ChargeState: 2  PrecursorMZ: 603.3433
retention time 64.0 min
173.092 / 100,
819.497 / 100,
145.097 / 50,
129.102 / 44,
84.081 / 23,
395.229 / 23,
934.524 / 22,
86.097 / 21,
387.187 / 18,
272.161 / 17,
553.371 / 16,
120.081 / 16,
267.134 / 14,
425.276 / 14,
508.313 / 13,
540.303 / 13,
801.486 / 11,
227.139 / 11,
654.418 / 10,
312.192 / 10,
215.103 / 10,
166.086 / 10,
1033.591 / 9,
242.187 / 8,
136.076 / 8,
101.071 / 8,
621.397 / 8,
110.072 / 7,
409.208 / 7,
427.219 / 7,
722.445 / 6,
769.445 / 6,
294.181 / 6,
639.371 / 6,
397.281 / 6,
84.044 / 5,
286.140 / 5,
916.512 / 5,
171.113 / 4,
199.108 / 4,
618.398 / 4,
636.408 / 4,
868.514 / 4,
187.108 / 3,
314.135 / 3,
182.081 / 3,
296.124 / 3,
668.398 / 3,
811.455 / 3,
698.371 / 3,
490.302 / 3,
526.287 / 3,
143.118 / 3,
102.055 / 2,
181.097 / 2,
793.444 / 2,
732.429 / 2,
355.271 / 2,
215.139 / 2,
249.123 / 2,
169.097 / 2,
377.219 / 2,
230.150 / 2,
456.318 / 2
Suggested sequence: TAVDPTLLKTF [99%]
Chemical formula: C56H92N12O17 | Error: +1.4 ppm | Share of listed intensity explained: 80% | Bonds covered: 9 of 10 | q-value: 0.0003 | Taxon: Homo sapiens | Order not fixed by the main ion series: T1-A2
Peak identities: immonium K-NH3 (84.081); immonium L/I (86.097); immonium F (120.081); int AV-CO (143.118); a2 (145.097); y1 (166.086); int AV (171.113); b2 (173.092); int PT-H2O (181.097); int VD-CO (187.108); int PT (199.108); int VD (215.103); int TL (215.139); int KT (230.150); int LK (242.187); y2-H2O (249.123); y2 (267.134); b3 (272.161); int AVD (286.140); int PTL-H2O (294.181); int DPT-H2O (296.124); int PTL (312.192); int DPT (314.135); int LLK (355.271); y3-H2O (377.219); b4 (387.187); y3 (395.229); int PTLL (425.276); int DPTL (427.219); int TLLK (456.318); y4-H2O (490.302); y4 (508.313); int PTLLK (553.371); y5 (621.397); int PTLLKT (654.418); b7 (698.371); y6 (722.445); b8-H2O (793.444); y7-H2O (801.486); b8 (811.455); y7 (819.497); y8-H2O (916.512); y8 (934.524); y9 (1033.591)

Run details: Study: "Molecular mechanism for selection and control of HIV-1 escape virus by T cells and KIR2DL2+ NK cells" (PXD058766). Organisms in this study: Homo sapiens and Human immunodeficiency virus 1. Sample details: strain: CD4.221-C*12:02; material: B lymphoblastoid cells; treatment: HIV-1 NL4-3 PolV472A infection; genotype: virus Pol V472A mutant; time: 3 days post infection; extract: HLA class I peptides (W6/32 immunoprecipitation); fraction: even fraction pool. Proteolytic digestion was not part of the sample preparation. The data come from Q Exactive HF.